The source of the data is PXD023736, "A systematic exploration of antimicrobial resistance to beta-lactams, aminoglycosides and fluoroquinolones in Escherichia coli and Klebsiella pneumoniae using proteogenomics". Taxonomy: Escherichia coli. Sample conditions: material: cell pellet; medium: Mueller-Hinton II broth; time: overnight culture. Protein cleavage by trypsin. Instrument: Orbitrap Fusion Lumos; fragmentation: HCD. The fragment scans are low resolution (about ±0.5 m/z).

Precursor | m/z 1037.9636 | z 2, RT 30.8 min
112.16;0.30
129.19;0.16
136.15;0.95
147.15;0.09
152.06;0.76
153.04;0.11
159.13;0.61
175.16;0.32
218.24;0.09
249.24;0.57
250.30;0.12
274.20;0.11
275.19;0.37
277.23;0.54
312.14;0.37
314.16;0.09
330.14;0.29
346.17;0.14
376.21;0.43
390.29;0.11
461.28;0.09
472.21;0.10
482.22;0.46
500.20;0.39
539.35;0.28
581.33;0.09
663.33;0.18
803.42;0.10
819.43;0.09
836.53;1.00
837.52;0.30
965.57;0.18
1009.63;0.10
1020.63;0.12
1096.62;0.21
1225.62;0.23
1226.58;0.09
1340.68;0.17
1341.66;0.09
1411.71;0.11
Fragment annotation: y1 at 175.16, y4 at 581.33, y7 at 836.53, y8 at 965.57, y9 at 1096.62, y10 at 1225.62, y11 at 1340.68, y12 at 1411.71, b2 at 277.23, b3 at 390.29, y7-NH3 at 819.43, a2 at 249.24, y7 iso1 at 837.52, y10 iso1 at 1226.58, y11 iso1 at 1341.66
Candidates:
1. YLLC[Carbamidomethyl]NADEMEPGTYKDR (confident)
Modified residues: carbamidomethylation on C4
Monoisotopic mass: 2073.9136 Da
Error: -0.4 ppm
Backbone bonds with an ion: 10 of 16
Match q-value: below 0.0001
Protein: NADH-quinone oxidoreductase subunit F (nuoF, P31979)
Position in protein: 86-102
Precursor neutral mass: 2073.913 Da
Order not fixed by the main ion series: Y1-L2, C4-N5, P11-T13, Y14-D16